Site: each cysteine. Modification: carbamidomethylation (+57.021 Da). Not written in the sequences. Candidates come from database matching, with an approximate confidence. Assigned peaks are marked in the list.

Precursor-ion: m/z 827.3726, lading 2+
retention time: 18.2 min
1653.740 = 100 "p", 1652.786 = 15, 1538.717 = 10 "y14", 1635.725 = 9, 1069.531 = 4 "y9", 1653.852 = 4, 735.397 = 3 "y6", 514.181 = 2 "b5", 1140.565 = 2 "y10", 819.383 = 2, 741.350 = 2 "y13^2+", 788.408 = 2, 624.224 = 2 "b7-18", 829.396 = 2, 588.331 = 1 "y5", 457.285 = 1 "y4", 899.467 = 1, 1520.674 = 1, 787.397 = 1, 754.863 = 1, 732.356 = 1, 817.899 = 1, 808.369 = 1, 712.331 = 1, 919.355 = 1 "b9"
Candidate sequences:
1. DGPDEAGNYFMRPGK (secure)
Modifications: none | Molecular formula: C71H104N20O24S | Calculated monoisotopic mass: 1652.7253 Da | Precursor mass error: +3.2 ppm | Matched intensity: 75% | Bonds covered: 7 of 14 | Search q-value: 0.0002 | Stretches of unproven order: P3-E5, G7-Y9, R12-K15

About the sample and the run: Proteolytic enzyme: trypsin. The mass spectrometer was timsTOF Pro.